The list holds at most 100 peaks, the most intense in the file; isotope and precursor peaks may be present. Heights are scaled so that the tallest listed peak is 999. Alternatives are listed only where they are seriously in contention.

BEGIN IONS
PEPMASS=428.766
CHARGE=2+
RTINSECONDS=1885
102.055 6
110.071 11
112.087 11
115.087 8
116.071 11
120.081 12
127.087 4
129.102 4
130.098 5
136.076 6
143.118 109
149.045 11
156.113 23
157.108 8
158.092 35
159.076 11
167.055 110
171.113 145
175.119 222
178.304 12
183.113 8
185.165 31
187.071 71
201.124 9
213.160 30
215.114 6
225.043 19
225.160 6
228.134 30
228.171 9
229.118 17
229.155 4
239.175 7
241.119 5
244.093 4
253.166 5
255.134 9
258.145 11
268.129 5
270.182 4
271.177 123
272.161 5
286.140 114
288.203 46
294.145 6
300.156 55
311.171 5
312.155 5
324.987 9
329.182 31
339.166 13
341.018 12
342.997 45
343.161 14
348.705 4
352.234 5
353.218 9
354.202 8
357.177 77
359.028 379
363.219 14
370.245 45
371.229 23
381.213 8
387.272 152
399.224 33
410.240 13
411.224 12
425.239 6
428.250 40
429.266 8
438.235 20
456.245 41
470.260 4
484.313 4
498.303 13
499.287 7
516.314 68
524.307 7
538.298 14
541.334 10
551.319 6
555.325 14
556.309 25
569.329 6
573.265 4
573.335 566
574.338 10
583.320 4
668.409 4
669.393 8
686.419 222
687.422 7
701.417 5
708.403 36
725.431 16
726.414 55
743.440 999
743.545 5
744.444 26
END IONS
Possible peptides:
  IGLGEVIR (0.50)
  IGIGEVIR (0.50)
The I/L forms fit the peaks equally well.
Observed mass: 855.517 Da
Peak assignments, assuming the first:
102.055 immonium E
112.087 immonium R-17
143.118 a2
157.108 y1-18
158.092 y1-17
159.076 internal GE-28
171.113 b2
175.119 y1
185.165 internal VI-28
187.071 internal GE
201.124 internal EV-28
213.160 internal VI
228.134 internal GLG
229.118 internal EV
268.129 internal GEV-18
271.177 y2-17
286.140 internal GEV
288.203 y2
300.156 internal LGE
357.177 internal GLGE
363.219 y7-18^2
370.245 y3-17
387.272 y3
399.224 internal LGEV
470.260 b5
498.303 y4-18
499.287 y4-17
516.314 y4
541.334 a6
551.319 b6-18
555.325 y5-18
556.309 y5-17
569.329 b6
573.335 y5
574.338 y5 M+1
668.409 y6-18
669.393 y6-17
686.419 y6
687.422 y6 M+1
725.431 y7-18
726.414 y7-17
743.440 y7
744.444 y7 M+1

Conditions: Biological source: Scylla paramamosain. Cleavage enzyme: trypsin. MS2 spectra: HCD, acquired on Orbitrap Fusion Lumos.